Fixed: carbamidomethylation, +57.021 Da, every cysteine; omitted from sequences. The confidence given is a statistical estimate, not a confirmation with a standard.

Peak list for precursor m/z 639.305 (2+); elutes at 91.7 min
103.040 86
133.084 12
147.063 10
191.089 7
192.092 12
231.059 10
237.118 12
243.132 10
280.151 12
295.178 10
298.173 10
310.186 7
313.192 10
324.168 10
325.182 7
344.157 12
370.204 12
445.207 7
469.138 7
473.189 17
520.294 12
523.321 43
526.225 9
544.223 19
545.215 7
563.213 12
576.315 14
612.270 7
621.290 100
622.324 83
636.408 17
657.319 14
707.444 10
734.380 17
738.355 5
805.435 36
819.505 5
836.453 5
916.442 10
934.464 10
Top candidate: DDLEAIPLS(+79.97)PK, probability 99%
Modified residues: phosphorylation on S9
Monoisotopic mass: 1276.5952 Da
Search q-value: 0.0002
Matched peaks: b2 231.059; internal-LE 243.132; y3-H3PO4 313.192; b4 473.189; y5-H3PO4 523.321; b5 544.223; y5 621.290; y6-H3PO4 636.408; b6 657.319; y7-H3PO4 707.444; y6 734.380; y7 805.435; y8-H2O 916.442; y8 934.464

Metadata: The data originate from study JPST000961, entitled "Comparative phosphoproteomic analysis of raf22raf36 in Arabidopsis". The biological source of the sample is Arabidopsis thaliana. Digestion enzyme: trypsin. The instrument in this experiment was TripleTOF 5600.